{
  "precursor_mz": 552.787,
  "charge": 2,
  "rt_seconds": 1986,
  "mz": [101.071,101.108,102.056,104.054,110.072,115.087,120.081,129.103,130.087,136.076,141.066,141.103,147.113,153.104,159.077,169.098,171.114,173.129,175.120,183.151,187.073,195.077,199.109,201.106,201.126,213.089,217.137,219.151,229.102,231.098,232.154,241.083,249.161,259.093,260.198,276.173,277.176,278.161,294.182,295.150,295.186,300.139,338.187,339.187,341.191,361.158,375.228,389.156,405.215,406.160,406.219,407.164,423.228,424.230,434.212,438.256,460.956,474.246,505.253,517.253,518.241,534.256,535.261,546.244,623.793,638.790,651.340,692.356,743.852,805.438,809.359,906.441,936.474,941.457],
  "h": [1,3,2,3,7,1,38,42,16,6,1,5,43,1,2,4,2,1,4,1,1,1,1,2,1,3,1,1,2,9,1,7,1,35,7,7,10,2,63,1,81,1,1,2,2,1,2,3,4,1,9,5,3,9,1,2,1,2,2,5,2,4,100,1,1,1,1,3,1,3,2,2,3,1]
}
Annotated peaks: K immonium (101.108), M immonium (104.054), y1-H2O (129.103), y1-NH3 (130.087), a2 (141.103), y1 (147.113), b2 (169.098), y2 (260.198), b3 (300.139), y3 (375.228), y6 (692.356), y7 (805.438), y8 (936.474)
Peptide call: APMLTTDN(+0.98)LK
Confidence: 0.55
Next best: anything else (0.45)
Precursor neutral mass: 1103.559 Da

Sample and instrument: Organism of origin: Saccharomyces cerevisiae. enzyme=trypsin. Spectra were acquired by HCD fragmentation.